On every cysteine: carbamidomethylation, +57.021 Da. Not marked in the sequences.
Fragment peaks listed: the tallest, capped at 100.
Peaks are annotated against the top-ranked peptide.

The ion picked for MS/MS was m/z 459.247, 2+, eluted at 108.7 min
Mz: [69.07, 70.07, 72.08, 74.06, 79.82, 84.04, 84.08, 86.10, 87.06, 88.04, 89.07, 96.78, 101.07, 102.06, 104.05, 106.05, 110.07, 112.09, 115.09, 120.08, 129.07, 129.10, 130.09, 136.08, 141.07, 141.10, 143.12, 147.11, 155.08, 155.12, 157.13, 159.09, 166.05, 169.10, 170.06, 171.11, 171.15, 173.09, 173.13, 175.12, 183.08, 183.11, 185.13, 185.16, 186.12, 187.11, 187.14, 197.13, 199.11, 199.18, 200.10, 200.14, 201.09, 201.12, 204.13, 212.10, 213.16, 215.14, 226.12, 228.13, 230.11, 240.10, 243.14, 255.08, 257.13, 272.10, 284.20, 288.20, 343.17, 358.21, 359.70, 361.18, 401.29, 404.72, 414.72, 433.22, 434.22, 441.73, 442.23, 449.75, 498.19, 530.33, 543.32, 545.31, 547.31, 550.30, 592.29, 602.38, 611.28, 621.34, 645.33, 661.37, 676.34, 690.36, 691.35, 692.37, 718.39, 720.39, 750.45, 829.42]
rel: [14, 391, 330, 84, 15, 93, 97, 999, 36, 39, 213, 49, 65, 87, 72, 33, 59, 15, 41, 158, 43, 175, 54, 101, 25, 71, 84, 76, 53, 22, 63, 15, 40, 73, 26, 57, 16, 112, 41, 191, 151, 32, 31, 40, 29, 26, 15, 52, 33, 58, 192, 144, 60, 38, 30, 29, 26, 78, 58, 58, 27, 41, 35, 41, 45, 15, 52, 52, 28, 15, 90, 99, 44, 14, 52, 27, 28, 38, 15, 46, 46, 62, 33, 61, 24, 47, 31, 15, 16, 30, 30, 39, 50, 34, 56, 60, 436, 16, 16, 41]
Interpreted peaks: 175.12 = y1, 288.20 = y2, 401.29 = y3, 530.33 = y4, 661.37 = y5, 718.39 = y6, 359.70 = y6^2, 200.10 = b2, 257.13 = b3, 829.42 = y7-NH3, 414.72 = y7-H2O^2, 183.08 = b2-NH3, 240.10 = b3-NH3, 84.04 = imm E-H2O, 86.10 = imm L/I, 101.07 = imm Q, 102.06 = imm E, 104.05 = imm M, 112.09 = imm R-NH3
First choice: AQGMELLR, near certain
Molecular formula: C38H68N12O12S

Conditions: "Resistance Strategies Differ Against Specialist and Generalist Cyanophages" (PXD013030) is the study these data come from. The digest was prepared with trypsin. MS instrument: Q Exactive | fragmentation: HCD.